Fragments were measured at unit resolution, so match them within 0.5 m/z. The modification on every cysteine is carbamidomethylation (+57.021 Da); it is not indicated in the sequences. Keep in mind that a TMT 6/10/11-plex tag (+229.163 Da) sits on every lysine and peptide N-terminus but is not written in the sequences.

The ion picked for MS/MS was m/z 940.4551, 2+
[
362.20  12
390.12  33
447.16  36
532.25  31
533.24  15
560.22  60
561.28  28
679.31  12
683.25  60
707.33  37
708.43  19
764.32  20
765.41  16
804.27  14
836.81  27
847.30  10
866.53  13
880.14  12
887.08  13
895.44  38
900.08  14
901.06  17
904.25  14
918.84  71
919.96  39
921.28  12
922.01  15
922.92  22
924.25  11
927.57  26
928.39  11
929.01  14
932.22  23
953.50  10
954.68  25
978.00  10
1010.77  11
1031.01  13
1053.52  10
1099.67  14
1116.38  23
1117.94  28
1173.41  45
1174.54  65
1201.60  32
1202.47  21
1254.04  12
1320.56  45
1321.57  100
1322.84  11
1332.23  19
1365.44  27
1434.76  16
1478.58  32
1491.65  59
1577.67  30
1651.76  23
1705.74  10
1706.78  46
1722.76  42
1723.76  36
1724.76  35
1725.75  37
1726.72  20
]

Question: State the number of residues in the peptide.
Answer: It has 13 residues.

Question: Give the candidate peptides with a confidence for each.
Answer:
  CGIFGYCNYLVER [99%]

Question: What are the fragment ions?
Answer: 679.31 = y5+ | 953.50 = y7+ | 1116.38 = y8+ | 1173.41 = y9+ | 1320.56 = y10+ | 390.12 = b1+ | 447.16 = b2+ | 560.22 = b3+ | 707.33 = b4+ | 764.32 = b5+ | 1201.60 = b8+ | 1705.74 = b12+ | 362.20 = a1+ | 532.25 = a3+ | 561.28 = b3+ M+1 | 708.43 = b4+ M+1 | 1202.47 = b8+ M+1

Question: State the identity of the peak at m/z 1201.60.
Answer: What appears at m/z 1201.60 is b8+, namely the first 8 residues (CGIFGYCN), charge 1+.

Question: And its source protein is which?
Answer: Glutamine--fructose-6-phosphate aminotransferase [isomerizing] (GFA1, P14742), residues 2 to 14.

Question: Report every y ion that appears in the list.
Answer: y5, y7, y8, y9 and y10.

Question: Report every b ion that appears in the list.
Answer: b1, b2, b3, b4, b5, b8 and b12.